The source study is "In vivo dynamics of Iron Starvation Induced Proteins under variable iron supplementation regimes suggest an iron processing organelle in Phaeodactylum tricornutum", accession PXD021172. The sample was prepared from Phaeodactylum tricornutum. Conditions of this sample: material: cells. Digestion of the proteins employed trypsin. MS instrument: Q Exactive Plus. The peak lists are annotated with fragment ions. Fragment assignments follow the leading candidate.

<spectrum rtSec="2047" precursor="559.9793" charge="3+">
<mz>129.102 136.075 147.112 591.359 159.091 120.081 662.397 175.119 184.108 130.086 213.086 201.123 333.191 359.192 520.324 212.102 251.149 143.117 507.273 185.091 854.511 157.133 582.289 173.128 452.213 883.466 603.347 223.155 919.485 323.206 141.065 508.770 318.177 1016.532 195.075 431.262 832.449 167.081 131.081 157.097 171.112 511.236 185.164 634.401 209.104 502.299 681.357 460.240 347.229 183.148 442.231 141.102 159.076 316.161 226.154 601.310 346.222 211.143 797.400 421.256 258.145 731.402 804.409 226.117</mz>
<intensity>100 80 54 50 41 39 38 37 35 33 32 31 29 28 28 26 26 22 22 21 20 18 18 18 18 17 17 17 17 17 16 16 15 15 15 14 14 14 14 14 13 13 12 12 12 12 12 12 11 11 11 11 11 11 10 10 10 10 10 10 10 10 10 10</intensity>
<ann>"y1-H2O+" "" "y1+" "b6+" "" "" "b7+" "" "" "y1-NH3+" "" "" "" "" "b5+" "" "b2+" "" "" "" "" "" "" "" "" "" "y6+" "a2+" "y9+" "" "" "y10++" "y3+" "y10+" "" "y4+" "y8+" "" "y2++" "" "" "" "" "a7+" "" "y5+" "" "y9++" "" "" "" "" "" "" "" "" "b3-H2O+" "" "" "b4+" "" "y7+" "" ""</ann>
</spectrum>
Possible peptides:
* HLLGVAAPSTQTALGNK - confident
Elemental formula: C73H124N22O23 | Monoisotopic mass: 1676.9210 Da | Precursor error: -2.9 ppm | Bonds covered: 14 of 16 | Protein match: Uncharacterized protein (PHATRDRAFT_48198, B7G6B4) | Measured neutral mass: 1676.916 Da | Order not shown by the fragments: H1-L2, L3-G4